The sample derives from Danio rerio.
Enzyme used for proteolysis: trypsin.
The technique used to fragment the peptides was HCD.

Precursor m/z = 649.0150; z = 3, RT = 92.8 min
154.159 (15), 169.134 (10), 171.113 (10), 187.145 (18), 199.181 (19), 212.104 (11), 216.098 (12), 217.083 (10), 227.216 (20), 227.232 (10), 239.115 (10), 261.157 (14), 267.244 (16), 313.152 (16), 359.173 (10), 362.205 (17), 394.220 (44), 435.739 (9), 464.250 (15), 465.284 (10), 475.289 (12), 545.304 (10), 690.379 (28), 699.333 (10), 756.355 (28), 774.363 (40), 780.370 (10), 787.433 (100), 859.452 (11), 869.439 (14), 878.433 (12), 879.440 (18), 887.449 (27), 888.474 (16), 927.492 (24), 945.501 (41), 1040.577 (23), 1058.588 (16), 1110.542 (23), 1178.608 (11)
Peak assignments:
y2 261.16
y3 362.21
y4 475.29
y6 690.38
y7 787.43
y7^2 394.22
y8 888.47
y9 945.50
y10 1058.59
b2 217.08
b8 774.36
b9 887.45
y8-H2O^2 435.74
y9-H2O 927.49
y9-H2O^2 464.25
y10-H2O 1040.58
b7-H2O 699.33
b8-H2O 756.36
b9-H2O 869.44
a9 859.45
GI internal 171.11
SQ internal 216.10
PSQ internal 313.15
Best candidate: TN(deam)TASLQGILGTPSQLTNK (confidence 0.60) / TNTASLQ(deam)GILGTPSQLTNK (confidence 0.30)
Same sequence; the site is what is uncertain.